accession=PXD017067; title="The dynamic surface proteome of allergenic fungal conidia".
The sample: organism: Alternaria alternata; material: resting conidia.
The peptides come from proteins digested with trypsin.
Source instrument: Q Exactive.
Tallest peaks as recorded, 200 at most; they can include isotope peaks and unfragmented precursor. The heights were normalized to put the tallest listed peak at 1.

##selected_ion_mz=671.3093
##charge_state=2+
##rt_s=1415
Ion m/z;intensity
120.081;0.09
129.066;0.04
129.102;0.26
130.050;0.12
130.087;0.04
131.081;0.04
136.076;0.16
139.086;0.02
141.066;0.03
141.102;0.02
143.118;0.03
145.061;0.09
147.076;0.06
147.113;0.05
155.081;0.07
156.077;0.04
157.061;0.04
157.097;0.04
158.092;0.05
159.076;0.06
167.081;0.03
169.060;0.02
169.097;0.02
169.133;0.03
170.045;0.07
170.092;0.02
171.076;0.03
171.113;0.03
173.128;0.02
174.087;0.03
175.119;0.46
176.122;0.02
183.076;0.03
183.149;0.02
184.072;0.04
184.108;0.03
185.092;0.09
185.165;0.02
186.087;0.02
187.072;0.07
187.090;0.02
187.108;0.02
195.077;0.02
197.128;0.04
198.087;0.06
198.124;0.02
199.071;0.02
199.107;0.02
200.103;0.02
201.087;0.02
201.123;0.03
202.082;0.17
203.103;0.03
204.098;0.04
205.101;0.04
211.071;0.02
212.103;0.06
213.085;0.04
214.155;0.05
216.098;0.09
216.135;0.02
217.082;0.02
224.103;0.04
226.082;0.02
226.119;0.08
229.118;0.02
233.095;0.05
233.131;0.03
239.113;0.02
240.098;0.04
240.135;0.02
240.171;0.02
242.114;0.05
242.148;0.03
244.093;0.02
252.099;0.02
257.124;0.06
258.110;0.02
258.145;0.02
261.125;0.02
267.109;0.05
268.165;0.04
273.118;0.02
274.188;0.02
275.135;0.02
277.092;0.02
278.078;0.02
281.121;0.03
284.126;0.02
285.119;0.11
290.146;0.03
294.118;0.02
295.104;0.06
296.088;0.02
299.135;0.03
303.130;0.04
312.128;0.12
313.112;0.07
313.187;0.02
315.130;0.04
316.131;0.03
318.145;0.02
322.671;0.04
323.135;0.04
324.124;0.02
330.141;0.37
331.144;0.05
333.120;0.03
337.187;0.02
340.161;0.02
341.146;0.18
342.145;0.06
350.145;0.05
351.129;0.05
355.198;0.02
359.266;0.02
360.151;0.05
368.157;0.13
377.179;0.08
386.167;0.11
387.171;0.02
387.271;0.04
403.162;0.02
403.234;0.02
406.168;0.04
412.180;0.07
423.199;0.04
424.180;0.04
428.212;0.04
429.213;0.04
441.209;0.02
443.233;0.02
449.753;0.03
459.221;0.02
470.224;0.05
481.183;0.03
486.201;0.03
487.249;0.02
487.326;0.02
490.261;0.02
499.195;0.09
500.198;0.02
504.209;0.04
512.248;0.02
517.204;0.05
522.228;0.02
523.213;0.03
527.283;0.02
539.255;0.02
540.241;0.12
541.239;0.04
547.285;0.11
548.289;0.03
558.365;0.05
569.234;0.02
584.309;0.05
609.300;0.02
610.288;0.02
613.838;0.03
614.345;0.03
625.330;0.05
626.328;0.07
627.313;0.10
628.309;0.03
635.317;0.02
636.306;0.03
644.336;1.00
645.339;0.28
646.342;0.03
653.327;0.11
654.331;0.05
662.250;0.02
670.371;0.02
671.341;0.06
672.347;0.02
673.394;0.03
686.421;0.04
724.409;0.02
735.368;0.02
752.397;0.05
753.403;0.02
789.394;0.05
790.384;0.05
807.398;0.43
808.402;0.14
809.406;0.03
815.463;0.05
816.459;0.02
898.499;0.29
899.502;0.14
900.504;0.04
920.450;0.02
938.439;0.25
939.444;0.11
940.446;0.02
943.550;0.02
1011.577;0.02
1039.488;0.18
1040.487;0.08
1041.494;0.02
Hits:
* SGGTTMYPGISDR 99%
Mass error: +0.7 ppm; Cleavages seen: 11 of 12; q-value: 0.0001; Cleavage: one end was not made by the enzyme
Fragment assignments:
644.336: y6
175.119: y1
807.398: y7
645.339: y6 iso1
938.439: y8
1039.488: y9
202.082: b3
136.076: Y immonium
808.402: y7 iso1
547.285: y5
386.167: b5-H2O
285.119: b4-H2O
939.444: y8 iso1
627.313: y6-NH3
185.092: internal TT-H2O
145.061: b2
216.098: internal GGT
377.179: y3
1040.487: y9 iso1
155.081: internal PG
626.328: y6-H2O
159.076: internal GT
198.087: internal GGT-H2O
470.224: internal PGISD
233.095: internal TM
517.204: b6-H2O
789.394: y7-H2O
158.092: y1-NH3
360.151: y3-NH3
303.130: b4
205.101: internal TM-CO
322.671: y6²⁺
268.165: internal PGI
131.081: internal GT-CO
184.072: b3-H2O
171.113: internal GI
201.123: internal IS
141.066: internal GT-H2O
646.342: y6 iso2
143.118: internal GI-CO
174.087: a3
548.289: y5 iso1
203.103: internal TT
290.146: y2
809.406: y7 iso2
355.198: internal PGIS
173.128: internal IS-CO
240.135: internal GIS-H2O
176.122: y1 iso1
273.118: y2-NH3
940.446: y8 iso2
275.135: a4
490.261: y4
1041.494: y9 iso2
387.171: b5-H2O iso1
258.145: internal GIS
261.125: internal YP
318.145: internal YPG